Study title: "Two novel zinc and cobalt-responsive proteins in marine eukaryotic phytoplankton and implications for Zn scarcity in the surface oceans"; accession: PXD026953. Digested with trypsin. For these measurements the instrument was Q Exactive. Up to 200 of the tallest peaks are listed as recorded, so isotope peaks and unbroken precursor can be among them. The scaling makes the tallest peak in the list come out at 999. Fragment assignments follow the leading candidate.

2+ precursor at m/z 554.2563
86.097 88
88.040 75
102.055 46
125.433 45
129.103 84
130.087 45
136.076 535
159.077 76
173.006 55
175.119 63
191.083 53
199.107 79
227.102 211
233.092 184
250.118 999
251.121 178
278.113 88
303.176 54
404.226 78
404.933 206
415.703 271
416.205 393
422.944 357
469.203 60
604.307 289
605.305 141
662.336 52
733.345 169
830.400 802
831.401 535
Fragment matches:
175.119	y1 +R
303.176	y3 +GA
404.226	y4 +T
604.307	y6 +AE
733.345	y7 +E
830.400	y8 +P
415.703	y8^2
278.113	b2 +NY
250.118	a2
159.077	internal-TG
199.107	internal-PE-CO
227.102	internal-PE
102.055	imm E
136.076	imm Y
251.121	a2 iso1
605.305	y6 iso1
831.401	y8 iso1
Putative IDs:
#1 NYPEAETGAR | 99%
Modifications: none
Formula: C46H70N14O18
Monoisotopic mass: 1106.4993 Da
Error: -1.1 ppm
Bond coverage: 6 of 9